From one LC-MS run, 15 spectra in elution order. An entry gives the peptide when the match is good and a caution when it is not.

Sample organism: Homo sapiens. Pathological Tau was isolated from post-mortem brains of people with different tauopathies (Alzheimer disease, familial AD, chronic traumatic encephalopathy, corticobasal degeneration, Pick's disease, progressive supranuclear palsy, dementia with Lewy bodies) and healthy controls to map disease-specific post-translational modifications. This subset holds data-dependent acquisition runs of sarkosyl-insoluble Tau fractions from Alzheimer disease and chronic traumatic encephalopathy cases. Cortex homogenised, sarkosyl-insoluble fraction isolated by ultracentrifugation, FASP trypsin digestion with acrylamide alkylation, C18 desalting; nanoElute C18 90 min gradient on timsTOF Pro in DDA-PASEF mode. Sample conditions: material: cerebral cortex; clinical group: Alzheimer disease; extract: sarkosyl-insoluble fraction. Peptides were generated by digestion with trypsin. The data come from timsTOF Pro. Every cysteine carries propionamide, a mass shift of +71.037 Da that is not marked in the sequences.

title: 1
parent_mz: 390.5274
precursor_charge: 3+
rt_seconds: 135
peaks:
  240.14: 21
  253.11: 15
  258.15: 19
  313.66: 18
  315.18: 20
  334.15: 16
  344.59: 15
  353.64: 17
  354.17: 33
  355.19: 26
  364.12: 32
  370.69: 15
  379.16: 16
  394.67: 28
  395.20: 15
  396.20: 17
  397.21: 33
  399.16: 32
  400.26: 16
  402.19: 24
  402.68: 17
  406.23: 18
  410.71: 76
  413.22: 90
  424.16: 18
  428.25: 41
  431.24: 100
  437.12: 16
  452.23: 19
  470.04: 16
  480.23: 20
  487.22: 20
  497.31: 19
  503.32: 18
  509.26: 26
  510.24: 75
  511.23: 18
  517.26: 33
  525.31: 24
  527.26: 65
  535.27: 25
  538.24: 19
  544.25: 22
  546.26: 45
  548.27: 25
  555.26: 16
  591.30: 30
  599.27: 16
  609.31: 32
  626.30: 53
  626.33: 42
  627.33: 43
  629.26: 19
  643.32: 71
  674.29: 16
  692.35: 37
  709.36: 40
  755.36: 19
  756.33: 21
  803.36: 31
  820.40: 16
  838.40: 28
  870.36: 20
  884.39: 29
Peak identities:
m/z 413.22: y3+
m/z 527.26: y4+
m/z 626.33: y5+
m/z 313.66: y5++
m/z 397.21: b4+
m/z 544.25: b5+
m/z 643.32: b6+
m/z 258.15: y2-H2O+
m/z 395.20: y3-H2O+
m/z 396.20: y3-NH3+
m/z 510.24: y4-NH3+
m/z 609.31: y5-NH3+
m/z 755.36: y6-H2O+
m/z 756.33: y6-NH3+
m/z 838.40: y7-CH4SO+
m/z 884.39: y7-H2O+
m/z 480.23: int VNHE
Candidates, best first:
1. AT[Dehydrated]LEM[Oxidation]VNHEK: 0.55
2. ATLE[Dehydrated]M[Oxidation]VNHEK: 0.35
The site of the modification is ambiguous.
From protein: Neurofilament medium polypeptide (NEFM, P07197)
Protein positions: 159-168

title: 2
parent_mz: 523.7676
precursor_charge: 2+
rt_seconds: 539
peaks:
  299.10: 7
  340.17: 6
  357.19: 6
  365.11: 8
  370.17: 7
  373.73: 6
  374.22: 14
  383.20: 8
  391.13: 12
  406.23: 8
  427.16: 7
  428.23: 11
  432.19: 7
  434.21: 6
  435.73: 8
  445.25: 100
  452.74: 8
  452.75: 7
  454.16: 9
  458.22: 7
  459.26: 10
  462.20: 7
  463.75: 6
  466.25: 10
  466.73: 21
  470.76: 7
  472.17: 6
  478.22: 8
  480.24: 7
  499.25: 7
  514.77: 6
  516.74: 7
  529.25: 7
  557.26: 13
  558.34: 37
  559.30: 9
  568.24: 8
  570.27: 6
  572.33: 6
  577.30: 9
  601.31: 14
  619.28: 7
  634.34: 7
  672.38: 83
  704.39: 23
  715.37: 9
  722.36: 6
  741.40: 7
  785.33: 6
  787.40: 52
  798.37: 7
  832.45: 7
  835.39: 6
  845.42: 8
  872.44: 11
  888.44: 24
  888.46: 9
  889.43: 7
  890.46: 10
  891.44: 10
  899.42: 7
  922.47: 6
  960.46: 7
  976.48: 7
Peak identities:
m/z 374.22: y3+
m/z 445.25: y4+
m/z 558.34: y5+
m/z 672.38: y6+
m/z 787.40: y7+
m/z 888.44: y8+
m/z 480.24: y9++
m/z 357.19: y3-NH3+
m/z 428.23: y4-NH3+
m/z 435.73: y8-H2O++
m/z 472.17: b5-NH3+
Candidates, best first:
1. SATN[Deamidated]NIAQAR: 0.98
Molecular formula: C41H71N15O17
Calculated mass: 1045.5152 Da
Matched intensity: 44%
From protein: Guanine nucleotide-binding protein G(I)/G(S)/G(O) subunit gamma-7 (GNG7, O60262)
Protein positions: 2-11
Order not shown by the fragments: Q8-R10

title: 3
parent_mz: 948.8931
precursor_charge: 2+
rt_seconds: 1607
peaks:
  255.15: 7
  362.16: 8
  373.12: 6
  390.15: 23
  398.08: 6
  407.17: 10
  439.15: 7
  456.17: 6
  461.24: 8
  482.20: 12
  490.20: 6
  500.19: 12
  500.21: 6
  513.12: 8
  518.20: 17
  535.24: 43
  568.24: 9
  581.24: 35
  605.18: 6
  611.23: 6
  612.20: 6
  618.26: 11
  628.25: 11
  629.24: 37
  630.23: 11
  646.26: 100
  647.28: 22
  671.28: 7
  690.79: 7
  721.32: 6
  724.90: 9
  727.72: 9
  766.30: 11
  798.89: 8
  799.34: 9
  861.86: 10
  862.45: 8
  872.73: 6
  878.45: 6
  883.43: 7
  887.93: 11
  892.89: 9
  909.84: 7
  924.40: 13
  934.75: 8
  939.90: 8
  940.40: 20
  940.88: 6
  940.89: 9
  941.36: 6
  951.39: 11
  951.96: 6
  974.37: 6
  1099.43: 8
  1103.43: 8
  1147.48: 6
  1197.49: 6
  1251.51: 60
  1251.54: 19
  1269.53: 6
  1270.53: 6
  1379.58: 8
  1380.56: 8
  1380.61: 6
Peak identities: no assignments
Candidates, best first: unknown

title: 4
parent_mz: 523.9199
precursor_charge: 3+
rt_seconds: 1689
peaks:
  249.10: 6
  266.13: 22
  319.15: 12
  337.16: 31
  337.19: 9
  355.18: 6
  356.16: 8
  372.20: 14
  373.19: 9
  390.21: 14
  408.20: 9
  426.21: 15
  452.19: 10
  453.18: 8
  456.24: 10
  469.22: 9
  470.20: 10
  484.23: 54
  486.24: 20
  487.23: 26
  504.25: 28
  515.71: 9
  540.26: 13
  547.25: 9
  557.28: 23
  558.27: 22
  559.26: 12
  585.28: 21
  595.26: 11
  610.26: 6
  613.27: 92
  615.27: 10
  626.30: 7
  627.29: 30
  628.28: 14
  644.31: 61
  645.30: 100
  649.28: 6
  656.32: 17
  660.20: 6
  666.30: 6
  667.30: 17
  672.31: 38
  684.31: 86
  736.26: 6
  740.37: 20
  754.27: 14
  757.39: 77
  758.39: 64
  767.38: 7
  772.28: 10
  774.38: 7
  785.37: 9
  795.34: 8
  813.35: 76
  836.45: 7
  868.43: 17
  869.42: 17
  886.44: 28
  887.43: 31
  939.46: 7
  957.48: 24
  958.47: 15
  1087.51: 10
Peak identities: no assignments
Candidates, best first: no reliable match

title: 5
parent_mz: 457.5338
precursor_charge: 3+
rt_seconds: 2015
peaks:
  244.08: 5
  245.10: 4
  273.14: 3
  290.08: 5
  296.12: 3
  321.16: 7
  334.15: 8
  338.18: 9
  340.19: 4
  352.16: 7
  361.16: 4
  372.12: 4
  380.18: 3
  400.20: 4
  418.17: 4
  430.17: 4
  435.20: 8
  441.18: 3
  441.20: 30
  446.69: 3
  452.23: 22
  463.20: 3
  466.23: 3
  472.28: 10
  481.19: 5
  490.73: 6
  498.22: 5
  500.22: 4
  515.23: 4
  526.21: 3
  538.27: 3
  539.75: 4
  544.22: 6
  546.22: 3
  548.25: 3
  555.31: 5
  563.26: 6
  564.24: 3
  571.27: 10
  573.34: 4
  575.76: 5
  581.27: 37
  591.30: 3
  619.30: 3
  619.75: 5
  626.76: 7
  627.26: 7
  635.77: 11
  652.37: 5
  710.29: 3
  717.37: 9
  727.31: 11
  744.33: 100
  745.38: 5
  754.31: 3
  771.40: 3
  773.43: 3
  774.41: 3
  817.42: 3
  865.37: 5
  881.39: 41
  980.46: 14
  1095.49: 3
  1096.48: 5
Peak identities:
m/z 338.18: y2+
m/z 452.23: y3+
m/z 581.27: y4+
m/z 744.33: y5+
m/z 881.39: y6+
m/z 441.20: y6++
m/z 980.46: y7+
m/z 490.73: y7++
m/z 1095.49: y8+
m/z 548.25: y8++
m/z 627.26: b5+
m/z 321.16: y2-NH3+
m/z 435.20: y3-NH3+
m/z 563.26: y4-H2O+
m/z 564.24: y4-NH3+
m/z 727.31: y5-NH3+
m/z 626.76: y9-NH3++
m/z 290.08: int CD
m/z 352.16: int DVH
m/z 400.20: int VHY
m/z 430.17: int HYE
m/z 515.23: int DVHY
m/z 526.21: int CDVH
m/z 544.22: int HYEN
Candidates, best first:
1. TCDVHYENYR: 0.99
Molecular formula: C58H83N17O20S
Calculated mass: 1369.5721 Da
Matched intensity: 65%
From protein: Septin-5 (SEPTIN5, Q99719)
Protein positions: 299-308
Termini: one end was not made by the enzyme
Order not shown by the fragments: T1-C2, Y9-R10

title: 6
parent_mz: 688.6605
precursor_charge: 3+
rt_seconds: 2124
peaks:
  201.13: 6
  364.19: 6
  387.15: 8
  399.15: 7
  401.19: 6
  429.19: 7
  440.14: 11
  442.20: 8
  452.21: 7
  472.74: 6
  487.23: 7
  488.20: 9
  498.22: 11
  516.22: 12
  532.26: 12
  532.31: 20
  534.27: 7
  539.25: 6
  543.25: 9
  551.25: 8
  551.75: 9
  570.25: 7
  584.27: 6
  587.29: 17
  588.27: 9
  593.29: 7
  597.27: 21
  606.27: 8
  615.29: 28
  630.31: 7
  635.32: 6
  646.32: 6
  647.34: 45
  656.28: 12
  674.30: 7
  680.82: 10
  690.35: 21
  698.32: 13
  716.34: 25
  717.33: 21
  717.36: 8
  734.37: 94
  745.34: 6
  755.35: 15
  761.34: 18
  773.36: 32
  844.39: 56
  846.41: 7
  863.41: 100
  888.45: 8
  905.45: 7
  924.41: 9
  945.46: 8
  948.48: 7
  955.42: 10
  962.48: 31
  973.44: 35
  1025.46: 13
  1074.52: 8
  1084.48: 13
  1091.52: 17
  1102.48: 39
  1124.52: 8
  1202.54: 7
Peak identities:
m/z 532.31: y5+
m/z 647.34: y6+
m/z 734.37: y7+
m/z 863.41: y8+
m/z 962.48: y9+
m/z 1091.52: y10+
m/z 646.32: y12++
m/z 429.19: b4+
m/z 516.22: b5+
m/z 615.29: b6+
m/z 716.34: b7+
m/z 773.36: b8+
m/z 844.39: b9+
m/z 973.44: b10+
m/z 487.23: b10++
m/z 1102.48: b11+
m/z 551.75: b11++
m/z 630.31: y6-NH3+
m/z 717.33: y7-NH3+
m/z 945.46: y9-NH3+
m/z 472.74: y9-H2O++
m/z 1202.54: y11-H2O+
m/z 498.22: b5-H2O+
m/z 597.27: b6-H2O+
m/z 698.32: b7-H2O+
m/z 755.35: b8-H2O+
m/z 955.42: b10-H2O+
m/z 1084.48: b11-H2O+
m/z 387.15: int GAEE
Candidates, best first:
1. GHAYSVTGAEEVESN[Deamidated]GSLQK: 0.98
Molecular formula: C86H134N24O35
Calculated mass: 2062.9443 Da
Matched intensity: 69%
From protein: Calpain-2 catalytic subunit (CAPN2, P17655)
Protein positions: 261-280
Order not shown by the fragments: G1-Y4, G16-K20

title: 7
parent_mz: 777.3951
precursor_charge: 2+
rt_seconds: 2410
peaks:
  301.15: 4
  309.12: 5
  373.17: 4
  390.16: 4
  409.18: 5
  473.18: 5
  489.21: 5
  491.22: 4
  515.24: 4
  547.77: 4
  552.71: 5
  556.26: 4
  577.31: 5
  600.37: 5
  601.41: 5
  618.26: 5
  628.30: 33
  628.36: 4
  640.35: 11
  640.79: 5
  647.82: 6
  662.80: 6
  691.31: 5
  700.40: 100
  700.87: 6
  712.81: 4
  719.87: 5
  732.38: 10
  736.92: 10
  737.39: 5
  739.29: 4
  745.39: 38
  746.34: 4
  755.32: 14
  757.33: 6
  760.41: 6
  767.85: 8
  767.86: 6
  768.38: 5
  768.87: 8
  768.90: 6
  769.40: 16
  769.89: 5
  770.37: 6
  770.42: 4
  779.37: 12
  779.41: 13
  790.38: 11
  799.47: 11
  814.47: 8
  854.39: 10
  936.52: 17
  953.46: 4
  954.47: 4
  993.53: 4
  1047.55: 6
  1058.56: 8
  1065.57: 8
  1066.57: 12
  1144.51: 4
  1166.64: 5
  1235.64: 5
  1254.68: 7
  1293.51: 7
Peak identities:
m/z 700.40: y6+
m/z 799.47: y7+
m/z 936.52: y8+
m/z 1065.57: y9+
m/z 489.21: b4+
m/z 618.26: b5+
m/z 755.32: b6+
m/z 854.39: b7+
m/z 1047.55: y9-H2O+
m/z 790.38: b7-CH4SO+
m/z 745.39: precursor-CH4SO++
m/z 768.38: precursor-H2O++
m/z 768.87: precursor-NH3++
Candidates, best first:
1. M[Oxidation]QNVEHVPLSLDR: 0.65

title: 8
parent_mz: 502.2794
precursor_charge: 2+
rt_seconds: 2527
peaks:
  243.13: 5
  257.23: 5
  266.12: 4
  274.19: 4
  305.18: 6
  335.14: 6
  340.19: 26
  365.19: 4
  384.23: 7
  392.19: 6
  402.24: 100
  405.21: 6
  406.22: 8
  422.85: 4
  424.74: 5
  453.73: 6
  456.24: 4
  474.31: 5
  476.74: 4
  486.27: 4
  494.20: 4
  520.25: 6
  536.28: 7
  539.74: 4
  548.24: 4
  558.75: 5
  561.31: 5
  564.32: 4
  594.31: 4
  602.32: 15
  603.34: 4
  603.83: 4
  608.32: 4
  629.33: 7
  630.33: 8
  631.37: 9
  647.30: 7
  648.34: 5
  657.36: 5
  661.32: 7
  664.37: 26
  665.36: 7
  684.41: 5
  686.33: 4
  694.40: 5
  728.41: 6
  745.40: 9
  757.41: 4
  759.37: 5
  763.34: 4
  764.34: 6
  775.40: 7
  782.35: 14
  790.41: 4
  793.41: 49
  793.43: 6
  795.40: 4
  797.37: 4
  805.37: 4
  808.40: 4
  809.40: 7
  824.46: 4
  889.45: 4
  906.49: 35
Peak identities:
m/z 305.18: y3+
m/z 402.24: y4+
m/z 664.37: y6+
m/z 793.41: y7+
m/z 906.49: y8+
m/z 340.19: b3+
m/z 602.32: b5+
m/z 384.23: y4-H2O+
m/z 775.40: y7-H2O+
m/z 889.45: y8-NH3+
m/z 243.13: int LE
Candidates, best first:
1. PLEYVPSAK: 0.99
Molecular formula: C47H74N10O14
Calculated mass: 1002.5386 Da
Matched intensity: 49%
From protein: Major vault protein (MVP, Q14764)
Protein positions: 362-370
Termini: one end was not made by the enzyme
Order not shown by the fragments: Y4-V5, S7-K9

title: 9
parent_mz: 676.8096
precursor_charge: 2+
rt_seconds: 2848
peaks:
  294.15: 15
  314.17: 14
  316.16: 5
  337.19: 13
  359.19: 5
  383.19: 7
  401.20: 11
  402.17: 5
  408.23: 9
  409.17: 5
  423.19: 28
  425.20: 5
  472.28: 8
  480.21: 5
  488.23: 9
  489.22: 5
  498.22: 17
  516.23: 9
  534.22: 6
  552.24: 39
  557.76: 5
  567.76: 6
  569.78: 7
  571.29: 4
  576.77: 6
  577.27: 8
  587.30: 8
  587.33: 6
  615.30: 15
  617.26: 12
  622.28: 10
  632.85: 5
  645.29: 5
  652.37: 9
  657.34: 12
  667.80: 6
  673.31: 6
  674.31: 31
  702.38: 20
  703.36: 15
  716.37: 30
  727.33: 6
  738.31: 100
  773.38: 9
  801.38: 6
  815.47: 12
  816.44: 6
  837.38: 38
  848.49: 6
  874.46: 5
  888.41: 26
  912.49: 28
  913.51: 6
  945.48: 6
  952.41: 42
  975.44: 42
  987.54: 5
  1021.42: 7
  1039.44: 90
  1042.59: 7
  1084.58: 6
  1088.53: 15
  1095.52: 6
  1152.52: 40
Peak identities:
m/z 294.15: y2+
m/z 423.19: y3+
m/z 552.24: y4+
m/z 738.31: y5+
m/z 837.38: y6+
m/z 952.41: y7+
m/z 1039.44: y8+
m/z 1152.52: y9+
m/z 576.77: y9++
m/z 314.17: b3+
m/z 401.20: b4+
m/z 516.23: b5+
m/z 615.30: b6+
m/z 801.38: b7+
m/z 359.19: y3-CH4SO+
m/z 534.22: y4-H2O+
m/z 674.31: y5-CH4SO+
m/z 888.41: y7-CH4SO+
m/z 975.44: y8-CH4SO+
m/z 1021.42: y8-H2O+
m/z 1088.53: y9-CH4SO+
m/z 567.76: y9-H2O++
m/z 383.19: b4-H2O+
m/z 498.22: b5-H2O+
m/z 488.23: a5+
m/z 587.30: a6+
m/z 773.38: a7+
m/z 667.80: precursor-H2O++
Candidates, best first:
1. AEISDVWEEM[Oxidation]K: 0.99
Molecular formula: C58H89N13O22S
Calculated mass: 1351.5966 Da
Matched intensity: 67%
From protein: Spectrin beta chain, non-erythrocytic 1 (SPTBN1, Q01082)
Protein positions: 1038-1048
Termini: one end was not made by the enzyme
Order not shown by the fragments: A1-E2, M10-K11

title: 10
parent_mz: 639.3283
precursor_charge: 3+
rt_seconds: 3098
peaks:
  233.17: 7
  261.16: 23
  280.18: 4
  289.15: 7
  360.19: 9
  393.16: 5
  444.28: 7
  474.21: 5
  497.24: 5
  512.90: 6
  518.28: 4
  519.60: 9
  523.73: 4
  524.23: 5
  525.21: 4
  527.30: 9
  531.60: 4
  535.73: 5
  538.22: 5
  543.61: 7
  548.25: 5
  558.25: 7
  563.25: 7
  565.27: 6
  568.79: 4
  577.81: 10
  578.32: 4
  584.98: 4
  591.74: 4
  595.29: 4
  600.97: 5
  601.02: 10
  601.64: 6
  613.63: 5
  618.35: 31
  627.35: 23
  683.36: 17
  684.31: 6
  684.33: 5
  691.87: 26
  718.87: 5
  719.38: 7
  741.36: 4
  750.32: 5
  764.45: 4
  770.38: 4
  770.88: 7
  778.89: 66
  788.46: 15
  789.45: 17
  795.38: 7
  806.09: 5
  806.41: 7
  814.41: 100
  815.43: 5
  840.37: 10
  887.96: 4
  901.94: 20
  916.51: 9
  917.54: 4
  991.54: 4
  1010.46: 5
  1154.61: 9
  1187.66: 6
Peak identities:
m/z 444.28: y4+
m/z 618.35: y6+
m/z 788.46: y8+
m/z 916.51: y9+
m/z 1154.61: y11+
m/z 577.81: y11++
m/z 627.35: y12++
m/z 691.87: y13++
m/z 778.89: y14++
m/z 519.60: y14+++
m/z 814.41: y15++
m/z 289.15: b2+
m/z 360.19: b3+
m/z 518.28: y10-H2O++
m/z 683.36: y13-NH3++
m/z 770.38: y14-NH3++
m/z 684.33: b12-H2O++
m/z 261.16: a2+
m/z 770.88: y14-NH3++ 13C
Candidates, best first:
1. [Delta:H(2)C(2)]-VYACEVTHQGLSSPVTK: 0.80

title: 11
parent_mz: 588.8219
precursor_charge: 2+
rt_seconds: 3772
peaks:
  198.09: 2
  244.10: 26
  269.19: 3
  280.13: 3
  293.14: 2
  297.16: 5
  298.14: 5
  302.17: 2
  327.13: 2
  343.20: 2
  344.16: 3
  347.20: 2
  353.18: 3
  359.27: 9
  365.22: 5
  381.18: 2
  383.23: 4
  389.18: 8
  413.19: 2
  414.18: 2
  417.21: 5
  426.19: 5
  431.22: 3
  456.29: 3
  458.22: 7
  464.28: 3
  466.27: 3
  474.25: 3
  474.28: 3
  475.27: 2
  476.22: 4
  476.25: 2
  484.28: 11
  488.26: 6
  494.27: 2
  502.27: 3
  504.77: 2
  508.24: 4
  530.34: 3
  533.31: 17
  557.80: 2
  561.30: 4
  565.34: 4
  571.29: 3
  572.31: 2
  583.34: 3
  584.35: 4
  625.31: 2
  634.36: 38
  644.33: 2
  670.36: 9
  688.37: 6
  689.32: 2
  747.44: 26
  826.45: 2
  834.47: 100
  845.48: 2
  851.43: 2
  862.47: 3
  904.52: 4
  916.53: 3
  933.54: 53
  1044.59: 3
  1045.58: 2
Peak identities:
m/z 359.27: y3+
m/z 533.31: y4+
m/z 634.36: y5+
m/z 747.44: y6+
m/z 834.47: y7+
m/z 933.54: y8+
m/z 244.10: b2+
m/z 644.33: b6+
m/z 365.22: y6-H2O++
m/z 916.53: y8-NH3+
m/z 302.17: int SLT
m/z 389.18: int LTC
m/z 488.26: int TCLV
m/z 502.27: int LTCL
Candidates, best first:
1. N[Deamidated]QVSLTCLVK: 0.65
2. NQ[Deamidated]VSLTCLVK: 0.35
The site of the modification is ambiguous.

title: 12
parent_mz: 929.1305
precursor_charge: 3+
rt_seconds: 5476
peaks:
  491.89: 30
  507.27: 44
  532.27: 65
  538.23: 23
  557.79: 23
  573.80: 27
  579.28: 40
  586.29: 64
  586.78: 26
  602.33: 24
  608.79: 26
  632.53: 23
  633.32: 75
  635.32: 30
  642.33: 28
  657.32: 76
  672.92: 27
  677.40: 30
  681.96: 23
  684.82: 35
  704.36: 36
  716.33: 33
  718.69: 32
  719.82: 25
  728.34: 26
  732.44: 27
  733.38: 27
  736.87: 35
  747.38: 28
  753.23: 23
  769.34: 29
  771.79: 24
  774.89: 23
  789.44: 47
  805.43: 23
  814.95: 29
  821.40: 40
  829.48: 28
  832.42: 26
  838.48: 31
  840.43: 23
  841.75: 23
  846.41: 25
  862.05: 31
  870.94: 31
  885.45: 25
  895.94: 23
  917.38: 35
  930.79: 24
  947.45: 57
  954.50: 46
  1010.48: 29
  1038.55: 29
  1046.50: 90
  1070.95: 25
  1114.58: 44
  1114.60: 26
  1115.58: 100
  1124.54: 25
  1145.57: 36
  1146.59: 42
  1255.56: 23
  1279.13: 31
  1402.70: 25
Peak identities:
m/z 532.27: y5+
m/z 633.32: y6+
m/z 704.36: y7+
m/z 832.42: y8+
m/z 947.45: y9+
m/z 1046.50: y10+
m/z 1145.57: y11+
m/z 736.87: y14++
m/z 1279.13: y27++
m/z 586.29: b6+
m/z 728.34: y14-NH3++
m/z 769.34: b8-NH3+
Candidates, best first:
1. VEGTAQEAVSAAGAAAQQVVDQATEAGQK: 0.90
Molecular formula: C114H189N35O46
Calculated mass: 2784.3526 Da
Matched intensity: 26%
From protein: Adipogenesis regulatory factor (ADIRF, Q15847)
Protein positions: 13-41
Termini: one end was not made by the enzyme
Order not shown by the fragments: V1-E2, G3-Q6, E7-A15, A16-Q18, E25-K29

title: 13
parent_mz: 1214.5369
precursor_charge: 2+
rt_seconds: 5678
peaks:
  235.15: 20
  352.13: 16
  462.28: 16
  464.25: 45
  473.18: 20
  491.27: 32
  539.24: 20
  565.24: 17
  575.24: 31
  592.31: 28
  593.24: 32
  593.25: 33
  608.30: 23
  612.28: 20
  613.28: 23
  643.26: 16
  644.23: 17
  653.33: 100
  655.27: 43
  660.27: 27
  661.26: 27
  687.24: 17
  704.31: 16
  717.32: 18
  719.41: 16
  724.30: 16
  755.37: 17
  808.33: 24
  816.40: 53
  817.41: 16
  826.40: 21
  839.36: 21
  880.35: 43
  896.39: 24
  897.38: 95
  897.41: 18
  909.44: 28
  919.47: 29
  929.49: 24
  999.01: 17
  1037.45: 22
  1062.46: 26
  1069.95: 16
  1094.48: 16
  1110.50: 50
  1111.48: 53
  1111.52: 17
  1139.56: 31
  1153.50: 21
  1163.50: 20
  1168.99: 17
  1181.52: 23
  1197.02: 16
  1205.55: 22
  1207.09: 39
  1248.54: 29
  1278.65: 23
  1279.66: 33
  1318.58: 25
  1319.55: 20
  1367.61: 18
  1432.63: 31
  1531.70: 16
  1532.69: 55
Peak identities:
m/z 539.24: y5+
m/z 897.38: y8+
m/z 1110.50: y10+
m/z 1181.52: y11+
m/z 653.33: b5+
m/z 816.40: b6+
m/z 1062.46: b8+
m/z 1318.58: b11+
m/z 1432.63: b12+
m/z 1531.70: b13+
m/z 880.35: y8-NH3+
m/z 1163.50: y11-H2O+
m/z 235.15: a2+
m/z 1205.55: precursor-H2O++
m/z 473.18: int GWN[Deamidated]N
Candidates, best first:
1. VYINYYDMNAANVGWN[Deamidated]NSTFA: 0.65
2. VYINYYDMNAANVGWNN[Deamidated]STFA: 0.20
The site of the modification is ambiguous.
From protein: Macrophage migration inhibitory factor (MIF, P14174)
Protein positions: 95-115

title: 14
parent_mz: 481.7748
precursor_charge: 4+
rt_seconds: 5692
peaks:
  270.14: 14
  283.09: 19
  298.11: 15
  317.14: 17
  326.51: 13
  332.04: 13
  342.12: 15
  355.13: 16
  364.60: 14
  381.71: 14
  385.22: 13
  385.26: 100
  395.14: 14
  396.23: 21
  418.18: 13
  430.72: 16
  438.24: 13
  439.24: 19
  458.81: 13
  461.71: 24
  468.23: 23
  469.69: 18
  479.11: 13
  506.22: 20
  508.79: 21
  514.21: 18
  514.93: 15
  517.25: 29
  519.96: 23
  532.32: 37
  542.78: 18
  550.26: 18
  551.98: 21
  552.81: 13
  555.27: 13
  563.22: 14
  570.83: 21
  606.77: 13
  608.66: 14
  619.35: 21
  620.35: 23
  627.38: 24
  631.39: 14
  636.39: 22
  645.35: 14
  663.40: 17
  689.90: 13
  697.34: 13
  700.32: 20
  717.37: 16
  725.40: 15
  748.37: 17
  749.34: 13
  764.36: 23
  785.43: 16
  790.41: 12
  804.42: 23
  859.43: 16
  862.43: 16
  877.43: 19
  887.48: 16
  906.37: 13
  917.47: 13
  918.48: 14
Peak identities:
m/z 385.26: y3+
m/z 532.32: y4+
m/z 619.35: y5+
m/z 785.43: y13++
Candidates, best first:
1. IIKP[Oxidation]CNHVLSLSFPIR: 0.30
2. IIKPCNH[Oxidation]VLSLSFPIR: 0.05
The site of the modification is ambiguous.

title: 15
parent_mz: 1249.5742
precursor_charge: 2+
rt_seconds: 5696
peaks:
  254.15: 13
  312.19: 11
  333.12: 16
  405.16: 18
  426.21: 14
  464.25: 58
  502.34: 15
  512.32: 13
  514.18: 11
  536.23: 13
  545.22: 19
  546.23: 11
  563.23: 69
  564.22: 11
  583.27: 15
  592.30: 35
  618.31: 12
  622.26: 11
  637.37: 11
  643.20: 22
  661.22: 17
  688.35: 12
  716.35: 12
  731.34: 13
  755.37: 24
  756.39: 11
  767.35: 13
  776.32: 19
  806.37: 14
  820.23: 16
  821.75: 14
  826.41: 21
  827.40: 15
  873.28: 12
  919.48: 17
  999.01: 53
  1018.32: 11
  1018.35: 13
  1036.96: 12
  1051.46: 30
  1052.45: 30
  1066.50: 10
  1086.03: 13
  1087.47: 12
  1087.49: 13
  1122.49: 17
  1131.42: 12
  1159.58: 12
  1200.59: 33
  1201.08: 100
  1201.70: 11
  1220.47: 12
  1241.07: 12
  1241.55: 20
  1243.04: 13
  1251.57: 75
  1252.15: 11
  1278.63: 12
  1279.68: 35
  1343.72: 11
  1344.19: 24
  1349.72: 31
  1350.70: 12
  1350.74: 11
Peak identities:
m/z 464.25: y4+
m/z 592.30: y5+
m/z 755.37: y6+
m/z 826.41: y7+
m/z 1349.72: y12+
m/z 919.48: y16++
m/z 873.28: b7+
m/z 1220.47: b10+
m/z 405.16: b3-H3PO4+
m/z 563.23: b5-H3PO4+
m/z 643.20: b5-H2O+
m/z 1018.35: b8-H2O+
m/z 1051.46: b9-H3PO4+
m/z 1131.42: b9-H2O+
m/z 1122.49: b10-H3PO4+
m/z 1200.59: precursor-H3PO4++
m/z 1241.07: precursor-NH3++
m/z 1052.45: b9-H3PO4+ 13C
Candidates, best first:
1. T[Phospho]FCGTPDYIAPEIIAYQPYGK: 0.75
2. TFCGT[Phospho]PDYIAPEIIAYQPYGK: 0.15
The site of the modification is ambiguous.